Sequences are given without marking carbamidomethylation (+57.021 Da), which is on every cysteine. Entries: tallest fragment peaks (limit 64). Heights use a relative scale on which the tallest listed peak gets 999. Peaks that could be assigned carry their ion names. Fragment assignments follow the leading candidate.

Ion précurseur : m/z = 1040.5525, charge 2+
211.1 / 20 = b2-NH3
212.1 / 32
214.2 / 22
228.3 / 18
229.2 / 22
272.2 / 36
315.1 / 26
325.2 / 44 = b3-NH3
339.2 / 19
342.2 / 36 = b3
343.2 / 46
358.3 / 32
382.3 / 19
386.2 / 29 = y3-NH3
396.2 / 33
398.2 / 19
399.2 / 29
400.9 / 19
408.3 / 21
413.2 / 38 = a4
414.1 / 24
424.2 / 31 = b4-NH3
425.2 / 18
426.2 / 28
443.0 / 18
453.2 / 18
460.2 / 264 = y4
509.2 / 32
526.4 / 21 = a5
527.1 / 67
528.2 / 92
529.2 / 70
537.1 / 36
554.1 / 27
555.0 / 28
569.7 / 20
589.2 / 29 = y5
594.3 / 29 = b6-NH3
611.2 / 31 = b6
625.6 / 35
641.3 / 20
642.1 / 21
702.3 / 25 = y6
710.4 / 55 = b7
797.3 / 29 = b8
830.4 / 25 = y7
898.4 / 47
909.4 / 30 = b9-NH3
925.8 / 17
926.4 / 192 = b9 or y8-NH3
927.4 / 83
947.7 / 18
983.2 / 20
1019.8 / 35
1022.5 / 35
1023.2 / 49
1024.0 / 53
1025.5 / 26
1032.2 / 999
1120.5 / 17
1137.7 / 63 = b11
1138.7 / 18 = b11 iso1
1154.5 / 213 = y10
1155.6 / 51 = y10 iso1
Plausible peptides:
  RANVLGVSEPNIQIEGNNR (near certain, 99%)
Molecular formula: C86H146N30O30 | Monoisotopic mass: 2079.0821 Da | Precursor error: +4.0 ppm | Bonds covered: 10 of 18 | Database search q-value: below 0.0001 | Protein: Protein translocase subunit SecDF (secDF, O32047) | Order not shown by the fragments: R1-N3, V4-G6, P10-N11, G16-R19

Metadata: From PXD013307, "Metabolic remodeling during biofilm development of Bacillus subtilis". The biological source of the sample is Bacillus subtilis subsp. subtilis NCIB 3610 = ATCC 6051 = DSM 10. Sample details: strain: NCIB 3610; material: pellicle biofilm cells; time: 28 h. Proteins were digested with trypsin. Fragmented by HCD. Fragment masses are of low resolution, good to about 0.5 m/z.